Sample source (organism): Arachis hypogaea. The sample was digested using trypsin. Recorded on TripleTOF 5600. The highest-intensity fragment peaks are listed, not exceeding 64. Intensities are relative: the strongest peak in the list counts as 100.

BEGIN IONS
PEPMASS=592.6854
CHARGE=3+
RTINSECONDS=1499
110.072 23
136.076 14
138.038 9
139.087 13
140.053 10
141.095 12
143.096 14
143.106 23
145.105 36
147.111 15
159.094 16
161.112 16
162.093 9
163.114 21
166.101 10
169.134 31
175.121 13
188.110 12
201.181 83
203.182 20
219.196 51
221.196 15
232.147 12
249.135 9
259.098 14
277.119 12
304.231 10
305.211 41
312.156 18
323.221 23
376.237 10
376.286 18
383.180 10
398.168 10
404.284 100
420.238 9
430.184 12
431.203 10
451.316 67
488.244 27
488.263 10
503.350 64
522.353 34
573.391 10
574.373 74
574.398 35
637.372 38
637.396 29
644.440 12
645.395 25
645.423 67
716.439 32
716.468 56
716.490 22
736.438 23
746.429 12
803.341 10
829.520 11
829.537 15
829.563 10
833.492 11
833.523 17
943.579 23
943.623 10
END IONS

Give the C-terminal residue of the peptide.
K, that is, lysine.

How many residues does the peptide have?
A total of 12 residues.

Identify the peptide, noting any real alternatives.
[iTRAQ8plex]-VVAAALNPVDAK[iTRAQ8plex]
Assignment confidence: secure
Also possible: none

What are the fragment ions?
y1: 451.32
y2: 522.35
y3: 637.37
y4: 736.44
y5: 833.49
b1: 404.28
b2: 503.35
b4: 645.42
b5: 716.47
b6: 829.54
b7: 943.58
a1: 376.29
int(PVD): 312.16
cleaved tag: 305.21

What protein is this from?
Enoyl reductase (ER) domain-containing protein (Ahy_B03g062760, A0A444ZV87), residues 111 to 122 (not unique: other genes encoding it, 1).